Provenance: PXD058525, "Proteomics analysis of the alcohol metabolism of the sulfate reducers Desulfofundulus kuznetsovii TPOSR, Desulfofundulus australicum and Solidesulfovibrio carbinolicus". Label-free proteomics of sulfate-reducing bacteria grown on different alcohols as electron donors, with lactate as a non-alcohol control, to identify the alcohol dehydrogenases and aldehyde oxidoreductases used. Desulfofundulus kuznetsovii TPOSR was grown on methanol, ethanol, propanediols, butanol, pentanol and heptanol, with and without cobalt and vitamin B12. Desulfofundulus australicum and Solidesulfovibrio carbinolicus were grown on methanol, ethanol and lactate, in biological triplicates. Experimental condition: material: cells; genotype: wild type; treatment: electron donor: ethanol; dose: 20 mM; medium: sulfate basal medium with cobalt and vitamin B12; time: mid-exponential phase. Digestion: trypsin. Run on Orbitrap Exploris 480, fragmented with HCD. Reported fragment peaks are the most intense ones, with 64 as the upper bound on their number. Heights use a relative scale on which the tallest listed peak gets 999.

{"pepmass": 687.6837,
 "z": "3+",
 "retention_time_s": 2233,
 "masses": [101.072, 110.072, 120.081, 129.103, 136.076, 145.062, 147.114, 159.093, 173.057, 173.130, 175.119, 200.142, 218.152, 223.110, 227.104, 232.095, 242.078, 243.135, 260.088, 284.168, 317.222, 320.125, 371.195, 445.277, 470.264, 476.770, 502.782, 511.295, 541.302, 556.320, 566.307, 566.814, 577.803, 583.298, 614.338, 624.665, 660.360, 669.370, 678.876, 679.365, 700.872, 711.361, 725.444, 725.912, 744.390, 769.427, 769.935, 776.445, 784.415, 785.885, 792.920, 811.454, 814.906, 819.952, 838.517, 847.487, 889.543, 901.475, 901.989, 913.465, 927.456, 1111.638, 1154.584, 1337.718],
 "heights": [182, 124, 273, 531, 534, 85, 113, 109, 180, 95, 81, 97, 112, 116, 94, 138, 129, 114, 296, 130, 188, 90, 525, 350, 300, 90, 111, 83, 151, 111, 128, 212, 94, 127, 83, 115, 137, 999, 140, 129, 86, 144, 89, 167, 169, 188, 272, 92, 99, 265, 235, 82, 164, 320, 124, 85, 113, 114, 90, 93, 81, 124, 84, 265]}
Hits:
#1 DGSYTSLPESWLEKLAHK | 0.99
Mods: none | Elemental formula: C93H141N23O30 | Precursor mass error: +3.8 ppm | Share of listed intensity explained: 47% | Cleavages seen: 11 of 17 | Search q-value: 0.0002 | Protein match: Helicase (C3Y92_03985, A0A4P6HH53) | Observed mass: 2060.029 Da | Residues the ladder does not order: D1-G2, P8-E9, S10-W11, E13-A16
Explained peaks:
| m/z | ion |
|---|---|
| 110.072 | imm H |
| 129.103 | y1-H2O |
| 136.076 | imm Y |
| 145.062 | a2 |
| 147.114 | y1 |
| 159.093 | imm W |
| 173.057 | b2 |
| 232.095 | a3 |
| 242.078 | b3-H2O |
| 260.088 | b3 |
| 284.168 | y2 |
| 556.320 | y9²⁺ |
| 660.360 | y11-H2O²⁺ |
| 669.370 | y11²⁺ |
| 725.444 | y6 |
| 725.912 | y12²⁺ |
| 769.427 | y13²⁺ |
| 769.935 | y13²⁺ isotope |
| 819.952 | y14²⁺ |
| 838.517 | y7 |
| 901.475 | y15²⁺ |
| 1111.638 | y9 |
| 1337.718 | y11 |